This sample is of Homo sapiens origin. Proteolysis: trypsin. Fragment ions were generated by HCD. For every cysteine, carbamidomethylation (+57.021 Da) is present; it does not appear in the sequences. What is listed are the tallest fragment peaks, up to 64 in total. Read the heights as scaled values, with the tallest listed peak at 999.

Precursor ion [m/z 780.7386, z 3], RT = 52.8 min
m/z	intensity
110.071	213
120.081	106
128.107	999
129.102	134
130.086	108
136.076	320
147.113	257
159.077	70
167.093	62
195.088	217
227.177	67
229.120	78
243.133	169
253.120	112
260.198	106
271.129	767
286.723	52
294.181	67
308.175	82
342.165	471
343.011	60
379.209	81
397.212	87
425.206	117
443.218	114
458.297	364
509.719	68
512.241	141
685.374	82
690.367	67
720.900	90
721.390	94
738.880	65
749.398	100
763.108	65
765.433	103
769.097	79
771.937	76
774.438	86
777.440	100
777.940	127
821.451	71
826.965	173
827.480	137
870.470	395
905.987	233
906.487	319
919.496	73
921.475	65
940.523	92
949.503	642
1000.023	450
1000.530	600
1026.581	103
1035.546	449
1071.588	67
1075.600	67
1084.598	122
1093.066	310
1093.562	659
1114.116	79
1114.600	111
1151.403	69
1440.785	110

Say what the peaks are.
m/z 120.081: imm(F)
m/z 128.107: a1
m/z 129.102: y1-H2O
m/z 130.086: y1-NH3
m/z 136.076: imm(Y)
m/z 147.113: y1
m/z 159.077: int. SA
m/z 243.133: a2
m/z 253.120: b2-H2O
m/z 260.198: y2
m/z 271.129: b2
m/z 342.165: b3
m/z 425.206: b4-H2O
m/z 443.218: b4
m/z 458.297: y4
m/z 512.241: b5-H2O
m/z 738.880: b14++
m/z 826.965: y15++
m/z 870.470: y16++
m/z 905.987: y17++
m/z 906.487: y17++ 13C
m/z 949.503: y18++
m/z 1000.023: y19++
m/z 1000.530: y19++ 13C
m/z 1035.546: y20++
m/z 1093.066: y21++
m/z 1093.562: y21++ 13C

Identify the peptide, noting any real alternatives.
{"[Acetyl]-IDATSASVLASRFDVSGYPTIK": "99%"}

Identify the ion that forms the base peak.
Peak m/z 128.107 -> a1: the first residue (I), charge 1+, minus CO.